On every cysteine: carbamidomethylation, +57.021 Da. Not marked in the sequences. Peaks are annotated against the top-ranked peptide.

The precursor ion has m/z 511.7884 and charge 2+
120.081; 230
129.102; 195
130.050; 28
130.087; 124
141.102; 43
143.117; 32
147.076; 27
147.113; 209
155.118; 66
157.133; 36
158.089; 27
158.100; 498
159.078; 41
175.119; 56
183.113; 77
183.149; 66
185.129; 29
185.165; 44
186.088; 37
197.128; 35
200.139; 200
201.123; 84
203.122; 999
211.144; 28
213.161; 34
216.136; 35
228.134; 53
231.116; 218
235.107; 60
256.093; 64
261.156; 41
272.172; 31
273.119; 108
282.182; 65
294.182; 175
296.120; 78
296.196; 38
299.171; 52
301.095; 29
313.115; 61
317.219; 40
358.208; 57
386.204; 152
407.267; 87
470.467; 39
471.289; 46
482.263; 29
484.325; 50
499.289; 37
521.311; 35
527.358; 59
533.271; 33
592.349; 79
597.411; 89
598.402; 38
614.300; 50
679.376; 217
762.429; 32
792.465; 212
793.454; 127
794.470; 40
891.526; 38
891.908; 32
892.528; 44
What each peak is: 203.122 -> a(2), 120.081 -> immonium F, 231.116 -> b(2), 679.376 -> y(6), 792.465 -> y(7), 147.113 -> y(1), 200.139 -> NL-CO internal, 129.102 -> y(1)-H2O, 294.182 -> y(2), 386.204 -> ISAN internal, 130.087 -> y(1)-NH3, 273.119 -> SAN internal, 407.267 -> y(3), 201.123 -> IS internal, 592.349 -> y(5), 183.113 -> IS-H2O internal, 228.134 -> NL internal, 299.171 -> ANL internal, 185.165 -> VI-CO internal, 261.156 -> y(4)²⁺, 159.078 -> SA internal, 891.526 -> y(8), 186.088 -> AN internal, 521.311 -> y(4), 213.161 -> VI internal
Call: MVISANLFK - near certain
Modifications: none | Molecular formula: C47H79N11O12S | Precursor mass error: -0.8 ppm | Intensity explained: 62% | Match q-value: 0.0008 | Observed mass: 1021.562 Da | Order taken from the database: none

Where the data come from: Experimental condition: organism: Clostridium kluyveri-dominated enrichment culture; material: cell pellet; medium: mineral medium. Protease: trypsin. Fragmentation was carried out by HCD, with Q Exactive as the instrument.